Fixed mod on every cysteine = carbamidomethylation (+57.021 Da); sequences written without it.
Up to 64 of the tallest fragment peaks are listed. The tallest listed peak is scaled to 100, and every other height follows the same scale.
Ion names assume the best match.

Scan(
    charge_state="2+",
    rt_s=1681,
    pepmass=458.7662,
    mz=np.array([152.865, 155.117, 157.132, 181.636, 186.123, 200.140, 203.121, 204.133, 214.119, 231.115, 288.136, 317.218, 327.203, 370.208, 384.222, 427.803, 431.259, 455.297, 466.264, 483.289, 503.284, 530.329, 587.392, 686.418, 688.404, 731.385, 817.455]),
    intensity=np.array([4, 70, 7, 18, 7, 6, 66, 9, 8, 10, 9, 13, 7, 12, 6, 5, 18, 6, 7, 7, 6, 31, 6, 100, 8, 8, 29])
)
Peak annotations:
204.13	y2+
317.22	y3+
431.26	y4+
530.33	y5+
686.42	y7+
817.46	y8+
231.12	b2+
288.14	b3+
186.12	y2-H2O+
203.12	a2+
214.12	int. VN
327.20	int. VNI
370.21	int. GVVN
384.22	int. VNIG
Match: VMGVVNIGK
Conf.: 99%
PTMs: none; Formula: C40H73N11O11S; Precursor error: -3.6 ppm; Bonds covered: 7 of 8; Organism: Saccharomyces cerevisiae

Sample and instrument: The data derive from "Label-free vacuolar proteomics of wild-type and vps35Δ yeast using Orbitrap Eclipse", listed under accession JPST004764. Material from Saccharomyces cerevisiae was analysed. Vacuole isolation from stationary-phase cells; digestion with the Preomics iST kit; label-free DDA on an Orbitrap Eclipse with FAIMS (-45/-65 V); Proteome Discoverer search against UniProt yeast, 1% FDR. The sample: strain: BY4741; material: isolated vacuoles; genotype: vps35 deletion; time: stationary phase. Protein cleavage by trypsin. These are HCD spectra acquired on Orbitrap Eclipse.